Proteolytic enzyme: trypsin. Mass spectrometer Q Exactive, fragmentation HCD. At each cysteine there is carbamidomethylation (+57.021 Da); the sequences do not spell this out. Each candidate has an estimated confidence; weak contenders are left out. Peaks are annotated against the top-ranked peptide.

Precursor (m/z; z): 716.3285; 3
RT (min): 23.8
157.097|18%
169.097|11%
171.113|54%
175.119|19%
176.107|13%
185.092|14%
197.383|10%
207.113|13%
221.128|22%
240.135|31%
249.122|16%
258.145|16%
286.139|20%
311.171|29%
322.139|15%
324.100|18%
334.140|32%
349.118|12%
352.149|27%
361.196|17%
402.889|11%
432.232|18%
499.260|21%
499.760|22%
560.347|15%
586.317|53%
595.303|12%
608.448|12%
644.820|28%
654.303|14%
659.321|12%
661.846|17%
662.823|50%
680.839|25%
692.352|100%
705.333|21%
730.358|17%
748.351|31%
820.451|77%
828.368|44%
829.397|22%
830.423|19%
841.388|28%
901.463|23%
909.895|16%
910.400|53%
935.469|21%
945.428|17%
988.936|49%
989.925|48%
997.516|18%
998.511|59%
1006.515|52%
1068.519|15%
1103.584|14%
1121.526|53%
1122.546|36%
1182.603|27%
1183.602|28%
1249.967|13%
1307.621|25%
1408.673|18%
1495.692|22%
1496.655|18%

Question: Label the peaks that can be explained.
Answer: 175.119 y1 +R, 361.196 y2 +W, 432.232 y3 +A, 595.303 y4 +Y, 692.352 y5 +P, 820.451 y6 +K, 935.469 y7 +D, 1006.515 y8 +A, 1121.526 y9 +D, 1307.621 y10 +W, 654.303 y10^2, 1408.673 y11 +T, 1495.692 y12 +S, 748.351 y12^2, 828.368 y13^2 +C, 909.895 y14^2 +Y, 945.428 y15^2 +A, 988.936 y16^2 +S, 171.113 b2 +AV, 258.145 b3 +S, 240.135 b3-H2O, 311.171 b4-H2O, 322.139 internal-SAY, 324.100 internal-YC, 349.118 internal-CST

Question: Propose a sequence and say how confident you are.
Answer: AVSAYCSTWDADKPYAWR (secure)